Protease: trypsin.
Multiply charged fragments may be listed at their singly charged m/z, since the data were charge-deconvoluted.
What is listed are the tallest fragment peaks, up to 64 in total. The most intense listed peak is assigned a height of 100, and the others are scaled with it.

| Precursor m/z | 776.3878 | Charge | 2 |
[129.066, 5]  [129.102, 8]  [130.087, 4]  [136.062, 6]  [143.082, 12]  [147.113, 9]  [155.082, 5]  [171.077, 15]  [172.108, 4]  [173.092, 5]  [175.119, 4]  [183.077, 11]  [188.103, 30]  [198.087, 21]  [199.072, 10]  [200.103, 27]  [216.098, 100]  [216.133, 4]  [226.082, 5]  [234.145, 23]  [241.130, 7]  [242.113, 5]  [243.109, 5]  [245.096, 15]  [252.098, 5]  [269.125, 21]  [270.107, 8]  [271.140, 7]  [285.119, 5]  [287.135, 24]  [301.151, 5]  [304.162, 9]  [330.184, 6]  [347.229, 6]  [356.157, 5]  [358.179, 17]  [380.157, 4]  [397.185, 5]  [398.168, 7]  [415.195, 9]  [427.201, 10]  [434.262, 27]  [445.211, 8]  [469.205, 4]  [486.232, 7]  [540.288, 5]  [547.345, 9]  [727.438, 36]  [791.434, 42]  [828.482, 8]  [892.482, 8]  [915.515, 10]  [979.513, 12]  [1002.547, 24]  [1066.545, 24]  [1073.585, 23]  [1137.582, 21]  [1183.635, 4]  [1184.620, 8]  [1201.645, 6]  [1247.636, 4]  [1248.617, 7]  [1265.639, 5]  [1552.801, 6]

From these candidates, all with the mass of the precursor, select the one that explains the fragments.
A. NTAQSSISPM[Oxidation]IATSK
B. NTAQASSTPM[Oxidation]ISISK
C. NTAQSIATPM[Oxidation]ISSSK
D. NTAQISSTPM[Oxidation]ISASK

The answer is B.

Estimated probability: 0.99
Labelled peaks: [(147.113, "y1"), (234.145, "y2"), (347.229, "y3"), (434.262, "y4"), (547.345, "y5"), (791.434, "y7"), (892.482, "y8"), (979.513, "y9"), (1066.545, "y10"), (1137.582, "y11"), (1265.639, "y12"), (216.098, "b2"), (287.135, "b3"), (415.195, "b4"), (486.232, "b5"), (129.102, "y1-H2O"), (130.087, "y1-NH3"), (216.133, "y2-H2O"), (727.438, "y7-CH4SO"), (828.482, "y8-CH4SO"), (915.515, "y9-CH4SO"), (1002.547, "y10-CH4SO"), (1073.585, "y11-CH4SO"), (1201.645, "y12-CH4SO"), (1247.636, "y12-H2O"), (1248.617, "y12-NH3"), (198.087, "b2-H2O"), (199.072, "b2-NH3"), (269.125, "b3-H2O"), (270.107, "b3-NH3"), (397.185, "b4-H2O"), (398.168, "b4-NH3"), (469.205, "b5-NH3"), (188.103, "a2"), (155.082, "int TA-H2O"), (172.108, "int AQ-CO"), (173.092, "int TA"), (200.103, "int AQ"), (245.096, "int PM[Oxidation]"), (271.140, "int AQA"), (301.151, "int TAQ"), (358.179, "int PM[Oxidation]I"), (445.211, "int PM[Oxidation]IS")]